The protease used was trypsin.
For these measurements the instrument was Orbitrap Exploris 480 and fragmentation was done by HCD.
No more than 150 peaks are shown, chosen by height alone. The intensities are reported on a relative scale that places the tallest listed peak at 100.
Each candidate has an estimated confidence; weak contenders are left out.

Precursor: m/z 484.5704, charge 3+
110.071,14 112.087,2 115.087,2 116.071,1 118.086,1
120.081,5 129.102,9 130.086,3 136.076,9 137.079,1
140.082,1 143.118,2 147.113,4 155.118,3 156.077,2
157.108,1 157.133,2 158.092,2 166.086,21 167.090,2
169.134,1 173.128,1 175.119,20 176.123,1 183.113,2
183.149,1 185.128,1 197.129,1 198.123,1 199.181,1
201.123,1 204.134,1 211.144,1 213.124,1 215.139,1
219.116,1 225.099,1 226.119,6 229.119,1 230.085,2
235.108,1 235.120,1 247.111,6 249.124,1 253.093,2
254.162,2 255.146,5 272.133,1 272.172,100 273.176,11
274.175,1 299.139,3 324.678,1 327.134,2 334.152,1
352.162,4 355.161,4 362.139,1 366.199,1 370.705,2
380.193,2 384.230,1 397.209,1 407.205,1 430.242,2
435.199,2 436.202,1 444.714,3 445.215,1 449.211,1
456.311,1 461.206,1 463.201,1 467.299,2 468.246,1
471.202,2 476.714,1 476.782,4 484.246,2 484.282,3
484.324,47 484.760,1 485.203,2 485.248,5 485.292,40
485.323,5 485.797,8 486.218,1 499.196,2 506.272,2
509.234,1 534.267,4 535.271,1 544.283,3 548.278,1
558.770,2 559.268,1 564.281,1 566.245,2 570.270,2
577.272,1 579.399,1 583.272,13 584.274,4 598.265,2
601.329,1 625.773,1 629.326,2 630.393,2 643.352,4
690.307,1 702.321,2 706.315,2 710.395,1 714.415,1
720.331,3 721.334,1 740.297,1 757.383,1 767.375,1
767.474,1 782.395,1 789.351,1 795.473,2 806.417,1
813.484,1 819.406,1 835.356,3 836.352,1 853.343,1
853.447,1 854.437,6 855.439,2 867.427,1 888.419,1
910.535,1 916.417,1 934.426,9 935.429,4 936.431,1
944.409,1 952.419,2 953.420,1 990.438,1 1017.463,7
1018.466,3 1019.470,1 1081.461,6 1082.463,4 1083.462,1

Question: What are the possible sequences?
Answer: VM[Oxidation]VDHPQEIDPR 99%

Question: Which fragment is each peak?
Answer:
110.07,imm. H
112.09,imm. R-NH3
157.11,y1-H2O
158.09,y1-NH3
175.12,y1
176.12,y1 iso1
183.11,b2-CH4SO
198.12,PQ-CO internal
201.12,ID-CO internal
219.12,a2
225.10,DH-CO internal
226.12,PQ internal
229.12,ID internal
235.12,HP internal
247.11,b2
253.09,DH internal
254.16,y2-H2O
255.15,y2-NH3
272.17,y2
273.18,y2 iso1
352.16,VDH internal
355.16,PQE internal
362.14,M[Oxidation]VD internal
397.21,b4-CH4SO
449.21,VDHP internal
461.21,b4
468.25,PQEI internal
476.71,b8^2
486.22,QEID internal
499.20,M[Oxidation]VDH internal
534.27,b5-CH4SO
535.27,b5-CH4SO iso1
570.27,a5
583.27,PQEID internal
584.27,PQEID internal iso1
598.27,b5
629.33,y5
757.38,y6
854.44,y7
855.44,y7 iso1
888.42,b8-CH4SO
952.42,b8
953.42,b8 iso1

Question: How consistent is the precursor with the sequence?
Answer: m/z (calc) = 484.5698; error = +1.3 ppm.